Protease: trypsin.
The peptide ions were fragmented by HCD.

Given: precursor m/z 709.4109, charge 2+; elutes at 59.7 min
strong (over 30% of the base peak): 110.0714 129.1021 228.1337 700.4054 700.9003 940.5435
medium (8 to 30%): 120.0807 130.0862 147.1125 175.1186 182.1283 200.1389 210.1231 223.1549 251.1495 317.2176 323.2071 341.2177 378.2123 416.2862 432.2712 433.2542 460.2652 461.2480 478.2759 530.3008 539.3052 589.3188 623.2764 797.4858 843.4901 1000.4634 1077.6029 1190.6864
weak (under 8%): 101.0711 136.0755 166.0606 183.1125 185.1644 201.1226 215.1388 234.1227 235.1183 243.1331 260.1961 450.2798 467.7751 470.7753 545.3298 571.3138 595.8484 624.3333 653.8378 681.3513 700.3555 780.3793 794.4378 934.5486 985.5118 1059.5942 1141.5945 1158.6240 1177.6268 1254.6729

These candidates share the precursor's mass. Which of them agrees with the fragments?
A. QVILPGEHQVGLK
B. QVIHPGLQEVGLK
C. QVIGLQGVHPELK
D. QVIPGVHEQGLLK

B fits best. Compare the matched b and y ions: 11 for A, 16 for B, 9 for C and 9 for D.

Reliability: very high, 99%
What each peak is:
940.5435: y9+
700.9003: prec-NH3++
110.0714: imm(H)
700.4054: prec-H2O++
129.1021: y1-H2O+
228.1337: b2+
147.1125: y1+
200.1389: a2+
461.2480: b4-NH3+
478.2759: b4+
317.2176: y3+
539.3052: y10++
251.1495: internal IH
1077.6029: y10+
416.2862: y4+
130.0862: y1-NH3+
341.2177: b3+
460.2652: b4-H2O+
323.2071: b3-H2O+
210.1231: b2-H2O+
843.4901: y8+
530.3008: y10-H2O++
1190.6864: y11+
223.1549: internal IH-CO
624.3333: internal PGLQEV
470.7753: y9++
235.1183: internal HP
450.2798: a4+
595.8484: y11++
260.1961: y2+
1141.5945: b11-NH3+
985.5118: b9-NH3+
1158.6240: b11+
1059.5942: y10-H2O+
101.0711: a1+
545.3298: y5+
1254.6729: b12-NH3+